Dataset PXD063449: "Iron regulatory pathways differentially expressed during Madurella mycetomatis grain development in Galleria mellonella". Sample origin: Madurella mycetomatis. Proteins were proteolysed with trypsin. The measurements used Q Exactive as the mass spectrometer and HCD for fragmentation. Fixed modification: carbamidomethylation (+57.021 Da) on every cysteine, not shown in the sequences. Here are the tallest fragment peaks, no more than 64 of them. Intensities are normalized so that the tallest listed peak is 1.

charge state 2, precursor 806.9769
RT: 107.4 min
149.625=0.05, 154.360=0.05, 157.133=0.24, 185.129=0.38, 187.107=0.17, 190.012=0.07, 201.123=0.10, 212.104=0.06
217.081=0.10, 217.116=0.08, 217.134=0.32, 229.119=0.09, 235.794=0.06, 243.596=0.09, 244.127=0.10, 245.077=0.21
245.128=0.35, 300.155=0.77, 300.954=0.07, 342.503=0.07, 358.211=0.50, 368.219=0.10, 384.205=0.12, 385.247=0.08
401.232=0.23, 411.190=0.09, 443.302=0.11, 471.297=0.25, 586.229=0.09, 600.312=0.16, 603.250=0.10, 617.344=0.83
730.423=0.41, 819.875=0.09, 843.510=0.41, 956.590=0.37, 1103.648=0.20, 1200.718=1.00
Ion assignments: [(217.116, "y2"), (617.344, "y5"), (730.423, "y6"), (843.510, "y7"), (956.590, "y8"), (1103.648, "y9"), (1200.718, "y10"), (185.129, "b2"), (300.155, "b3"), (600.312, "y5-NH3"), (157.133, "a2"), (201.123, "internal-LD-CO"), (217.134, "internal-PF-CO"), (229.119, "internal-LD"), (245.128, "internal-PF"), (358.211, "internal-LPF"), (401.232, "internal-PFR"), (471.297, "internal-LPFL")]
Rank 1: ALDLPFLLLPFRPT
How sure: 99%
Modifications: none
Error: +0.2 ppm
Intensity explained: 78%
Backbone bonds with an ion: 9 of 13
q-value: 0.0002
Neutral mass: 1611.939 Da
Residues whose order the peaks leave open: A1-L2, P10-R12, P13-T14